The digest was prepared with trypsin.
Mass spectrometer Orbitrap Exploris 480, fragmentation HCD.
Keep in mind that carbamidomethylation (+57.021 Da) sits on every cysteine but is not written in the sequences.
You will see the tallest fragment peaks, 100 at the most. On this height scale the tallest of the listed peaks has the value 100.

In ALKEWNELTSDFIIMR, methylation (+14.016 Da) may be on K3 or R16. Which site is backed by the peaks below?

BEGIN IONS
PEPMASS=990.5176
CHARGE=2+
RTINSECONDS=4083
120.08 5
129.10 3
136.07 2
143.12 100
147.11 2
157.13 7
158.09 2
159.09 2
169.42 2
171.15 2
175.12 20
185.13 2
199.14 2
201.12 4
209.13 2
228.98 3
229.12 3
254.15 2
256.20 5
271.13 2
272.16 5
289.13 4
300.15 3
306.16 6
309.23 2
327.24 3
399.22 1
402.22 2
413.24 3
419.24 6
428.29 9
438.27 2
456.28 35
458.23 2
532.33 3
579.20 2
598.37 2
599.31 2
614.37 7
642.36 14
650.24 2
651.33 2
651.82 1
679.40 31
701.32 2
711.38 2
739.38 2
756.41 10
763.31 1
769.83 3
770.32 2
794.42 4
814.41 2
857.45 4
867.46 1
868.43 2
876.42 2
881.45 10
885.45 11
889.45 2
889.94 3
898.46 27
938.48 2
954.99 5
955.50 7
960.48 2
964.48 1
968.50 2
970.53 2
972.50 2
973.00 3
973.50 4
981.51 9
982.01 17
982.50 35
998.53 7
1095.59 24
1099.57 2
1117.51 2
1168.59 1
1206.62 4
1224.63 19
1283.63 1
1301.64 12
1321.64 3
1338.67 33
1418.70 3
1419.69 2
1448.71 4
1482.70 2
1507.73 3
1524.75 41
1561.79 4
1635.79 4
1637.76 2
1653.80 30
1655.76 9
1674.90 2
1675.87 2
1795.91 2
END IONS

ion(s): b4 at 456.28, y8 at 982.50 and y12 at 1524.75 | fits: K3 | does not fit: R16. The peptide is ALK(+14.02)EWNELTSDFIIMR; the site is K3.

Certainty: 90%
Peak identities: Imm-F at 120.08, a2 at 157.13, y1-NH3 at 158.09, Imm-W at 159.09, y1 at 175.12, b2 at 185.13, internal-K(+14.02)E-H2O at 254.15, internal-LK(+14.02) at 256.20, internal-K(+14.02)E at 272.16, y2-NH3 at 289.13, y2 at 306.16, b3-H2O at 309.23, b3 at 327.24, y3-NH3 at 402.22, y3 at 419.24, a4 at 428.29, b4-H2O at 438.27, b4 at 456.28, y4 at 532.33, a5 at 614.37, b5 at 642.36, b11++ at 651.33, y5 at 679.40, b6-NH3 at 739.38, b6 at 756.41, y6 at 794.42, a7 at 857.45, y7 at 881.45, b7 at 885.45, y14-H2O++ at 889.45, y14-NH3++ at 889.94, y14++ at 898.46, y15++ at 954.99, y15++ M+1 at 955.50, y8-H2O at 964.48, a8 at 970.53, precursor-H2O++ at 981.51, precursor-NH3++ at 982.01, y8 at 982.50, b8 at 998.53, y9 at 1095.59, b9 at 1099.57, b10-H2O at 1168.59, y10-H2O at 1206.62, y10 at 1224.63, b11-H2O at 1283.63, b11 at 1301.64, y11-NH3 at 1321.64, y11 at 1338.67, b12 at 1448.71, y12-NH3 at 1507.73, y12 at 1524.75, b13 at 1561.79, y13-H2O at 1635.79, y13 at 1653.80, y14 at 1795.91